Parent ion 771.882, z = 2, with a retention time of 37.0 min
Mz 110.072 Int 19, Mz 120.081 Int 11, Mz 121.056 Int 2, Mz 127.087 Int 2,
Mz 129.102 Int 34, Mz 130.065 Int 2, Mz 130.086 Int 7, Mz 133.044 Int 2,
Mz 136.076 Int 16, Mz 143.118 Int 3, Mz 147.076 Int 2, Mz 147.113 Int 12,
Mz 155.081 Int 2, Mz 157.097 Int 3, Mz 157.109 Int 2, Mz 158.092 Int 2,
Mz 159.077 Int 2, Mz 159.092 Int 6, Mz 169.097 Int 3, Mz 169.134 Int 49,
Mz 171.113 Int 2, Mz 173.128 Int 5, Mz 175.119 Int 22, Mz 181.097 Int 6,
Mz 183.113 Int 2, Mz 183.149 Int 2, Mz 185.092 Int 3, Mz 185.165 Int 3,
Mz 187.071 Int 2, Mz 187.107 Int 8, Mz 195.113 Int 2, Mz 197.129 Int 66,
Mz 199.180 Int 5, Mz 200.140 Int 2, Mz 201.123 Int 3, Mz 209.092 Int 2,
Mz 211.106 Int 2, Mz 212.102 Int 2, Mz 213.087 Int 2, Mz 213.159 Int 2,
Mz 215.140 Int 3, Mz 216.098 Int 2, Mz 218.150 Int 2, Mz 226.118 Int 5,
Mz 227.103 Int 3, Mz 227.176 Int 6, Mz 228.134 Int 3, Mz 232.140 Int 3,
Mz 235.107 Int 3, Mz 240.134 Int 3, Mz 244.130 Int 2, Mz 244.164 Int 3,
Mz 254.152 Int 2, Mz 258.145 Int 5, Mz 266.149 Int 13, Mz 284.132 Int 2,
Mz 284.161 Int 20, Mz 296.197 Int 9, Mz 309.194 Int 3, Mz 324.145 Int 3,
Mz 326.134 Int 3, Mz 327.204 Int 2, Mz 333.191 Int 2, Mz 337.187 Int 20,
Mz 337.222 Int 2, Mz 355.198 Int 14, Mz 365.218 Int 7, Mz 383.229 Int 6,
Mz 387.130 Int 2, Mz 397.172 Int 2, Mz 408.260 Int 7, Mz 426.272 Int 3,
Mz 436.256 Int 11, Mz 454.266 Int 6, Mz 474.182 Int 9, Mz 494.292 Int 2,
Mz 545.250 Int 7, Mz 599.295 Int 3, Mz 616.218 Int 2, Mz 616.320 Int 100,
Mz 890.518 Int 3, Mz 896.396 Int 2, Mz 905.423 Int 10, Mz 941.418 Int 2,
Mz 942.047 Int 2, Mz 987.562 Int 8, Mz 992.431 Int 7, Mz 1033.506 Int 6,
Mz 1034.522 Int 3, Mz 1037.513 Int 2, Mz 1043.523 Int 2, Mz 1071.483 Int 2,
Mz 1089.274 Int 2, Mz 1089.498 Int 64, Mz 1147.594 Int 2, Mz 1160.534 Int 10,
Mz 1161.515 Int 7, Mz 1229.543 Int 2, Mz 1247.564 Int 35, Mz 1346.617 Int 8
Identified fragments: 175.119 = y1 +R, 232.140 = y2 +G, 333.191 = y3 +T, 616.320 = y5 +PW, 1089.498 = y10, 545.250 = y10^2+, 1160.534 = y11 +A, 1247.564 = y12 +S, 197.129 = b2 +VP, 296.197 = b3 +V, 383.229 = b4 +S, 454.266 = b5 +A, 157.109 = y1-H2O, 158.092 = y1-NH3, 599.295 = y5-NH3, 1071.483 = y10-H2O, 1229.543 = y12-H2O, 365.218 = b4-H2O, 436.256 = b5-H2O, 169.134 = a2, 426.272 = a5, 157.097 = internal PS-CO, 159.077 = internal SA, 169.097 = internal AP, 185.092 = internal PS, 187.107 = internal VS, 213.087 = internal DP, 240.134 = internal VSA-H2O, 258.145 = internal VSA, 266.149 = internal PVS-H2O, 284.161 = internal PVS, 355.198 = internal PVSA, 474.182 = internal PSSSD, 159.092 = immonium W
Interpretation: VPVSAPSSSDPWTGR (confident)
Molecular formula: C67H103N19O23
Bonds covered: 8 of 14
Protein match: E3 ubiquitin-protein ligase CBL (CBL, P22681)
Residues: 598-612
Species: Homo sapiens
Measured neutral mass: 1541.749 Da

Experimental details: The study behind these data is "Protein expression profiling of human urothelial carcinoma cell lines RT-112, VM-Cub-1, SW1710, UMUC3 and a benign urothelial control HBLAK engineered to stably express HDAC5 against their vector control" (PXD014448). Organism: Homo sapiens. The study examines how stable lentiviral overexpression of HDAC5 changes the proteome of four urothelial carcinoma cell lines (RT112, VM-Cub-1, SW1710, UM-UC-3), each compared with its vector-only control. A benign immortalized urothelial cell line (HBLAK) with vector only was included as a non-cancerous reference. Experimental condition: strain: UM-UC-3; material: cultured cells; genotype: HDAC5 overexpression (lentiviral); health: urothelial carcinoma; medium: DMEM GlutaMAX with 10% fetal calf serum. Cleaved with trypsin. For these measurements the instrument was Q Exactive and fragmentation was done by HCD.